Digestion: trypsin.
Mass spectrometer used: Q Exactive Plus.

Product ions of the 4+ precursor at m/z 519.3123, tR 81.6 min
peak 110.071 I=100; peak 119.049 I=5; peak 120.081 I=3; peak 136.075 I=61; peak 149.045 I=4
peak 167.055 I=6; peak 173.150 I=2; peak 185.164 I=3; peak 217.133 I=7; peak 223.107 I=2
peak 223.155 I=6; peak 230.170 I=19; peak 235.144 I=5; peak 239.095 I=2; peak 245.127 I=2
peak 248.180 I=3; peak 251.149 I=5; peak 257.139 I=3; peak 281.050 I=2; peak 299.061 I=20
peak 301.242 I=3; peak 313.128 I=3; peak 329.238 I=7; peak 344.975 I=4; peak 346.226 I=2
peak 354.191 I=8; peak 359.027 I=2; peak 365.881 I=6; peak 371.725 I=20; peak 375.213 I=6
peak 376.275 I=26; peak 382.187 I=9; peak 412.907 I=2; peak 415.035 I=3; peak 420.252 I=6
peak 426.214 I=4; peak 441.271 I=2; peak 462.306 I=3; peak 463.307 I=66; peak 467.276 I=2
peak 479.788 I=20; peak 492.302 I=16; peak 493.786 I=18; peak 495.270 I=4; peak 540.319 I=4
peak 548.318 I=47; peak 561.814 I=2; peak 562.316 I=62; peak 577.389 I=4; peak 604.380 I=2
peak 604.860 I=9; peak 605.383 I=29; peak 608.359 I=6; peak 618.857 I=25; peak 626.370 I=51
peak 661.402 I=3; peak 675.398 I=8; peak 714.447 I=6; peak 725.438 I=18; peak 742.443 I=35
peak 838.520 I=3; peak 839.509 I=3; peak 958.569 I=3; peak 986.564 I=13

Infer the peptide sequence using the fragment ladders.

The precursor appears at m/z 519.3123 with charge 4+; its neutral mass is 2073.220 Da.

The y ladder begins at 19.018 (water plus a proton) and is read from the C-terminus:
y1 376.275: +357.257 = K(+229.16)
y2 463.307: +87.032 = S
y3 626.370: +163.063 = Y
y4 725.438: +99.068 = V
y5 838.520: +113.082 = L/I
Going from the last y ion to the whole peptide (MH+): 1235.71 = a gap that this step does not resolve

b series, N-terminal residue first, counted from a proton (1.007):
b1 329.238: +328.231 = V with the terminal +229.16
b2 492.302: +163.064 = Y
b3 605.383: +113.081 = L/I
b4 742.443: +137.060 = H
b6 986.564: +244.121 = a gap that could be F + P, or L/I + M

The complement of y 838.520 lies 250.15 from b 986.564: a gap that could be H + L/I

Together the steps give [+229.1629]-VYLH<244.121><250.15>LVYSK[+229.1629], with each open stretch written as its mass. I and L are not distinguished.

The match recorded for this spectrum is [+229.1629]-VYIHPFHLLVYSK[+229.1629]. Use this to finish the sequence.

244.121 = PF (calculated 244.121)
250.15 = HL (calculated 250.143)
Its calculated mass is 2073.218 Da, and the precursor gives 2073.220.

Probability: 0.99
Fragment ions: H immonium at 110.07; F immonium at 120.08; Y immonium at 136.08; internal PF-28 at 217.13; y2-18(2+) at 223.16; tag ion at 230.17; internal PF at 245.13; internal IH at 251.15; a1 at 301.24; b1 at 329.24; b4(2+) at 371.73; b7(3+) at 375.21; y1 at 376.28; internal HPF at 382.19; b8(3+) at 412.91; b5(2+) at 420.25; y2 at 463.31; b2 at 492.30; b6(2+) at 493.79; internal IHPF at 495.27; b7(2+) at 562.32; a3 at 577.39; b3 at 605.38; y3-18 at 608.36; b8(2+) at 618.86; y3 at 626.37; b9(2+) at 675.40; a4 at 714.45; y4 at 725.44; b4 at 742.44; y5 at 838.52; a6 at 958.57; b6 at 986.56